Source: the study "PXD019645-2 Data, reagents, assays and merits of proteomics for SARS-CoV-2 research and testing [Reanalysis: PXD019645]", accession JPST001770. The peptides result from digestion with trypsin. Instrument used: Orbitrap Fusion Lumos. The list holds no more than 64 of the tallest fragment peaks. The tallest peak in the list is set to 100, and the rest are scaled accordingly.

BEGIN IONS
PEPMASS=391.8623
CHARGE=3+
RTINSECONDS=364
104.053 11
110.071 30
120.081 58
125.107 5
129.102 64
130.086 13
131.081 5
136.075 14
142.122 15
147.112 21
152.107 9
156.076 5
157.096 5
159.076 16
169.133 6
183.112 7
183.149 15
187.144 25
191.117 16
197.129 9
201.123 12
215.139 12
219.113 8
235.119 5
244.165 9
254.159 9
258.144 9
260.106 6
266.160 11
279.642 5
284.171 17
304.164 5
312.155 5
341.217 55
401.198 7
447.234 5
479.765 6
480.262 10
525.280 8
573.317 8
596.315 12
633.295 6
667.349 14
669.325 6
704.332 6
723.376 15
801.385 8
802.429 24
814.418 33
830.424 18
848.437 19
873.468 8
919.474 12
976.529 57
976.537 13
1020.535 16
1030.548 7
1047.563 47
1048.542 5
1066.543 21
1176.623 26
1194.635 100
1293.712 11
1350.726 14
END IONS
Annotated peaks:
y1	147.112
y2	284.171
y3	447.234
y5	633.295
y6	704.332
y7	801.385
y7(2+)	401.198
b2	260.106
y1-H2O	129.102
y1-NH3	130.086
y2-H2O	266.160
imm(M)	104.053
imm(H)	110.071
imm(Y)	136.075
Rank 1: MQLPAGEYHK, probability 0.90
Molecular formula: C52H80N14O15S
Intensity explained: 21%
Bond coverage: 7 of 9
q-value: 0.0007
Observed mass: 1172.565 Da
Order not fixed by the main ion series: M1-Q2, G6-E7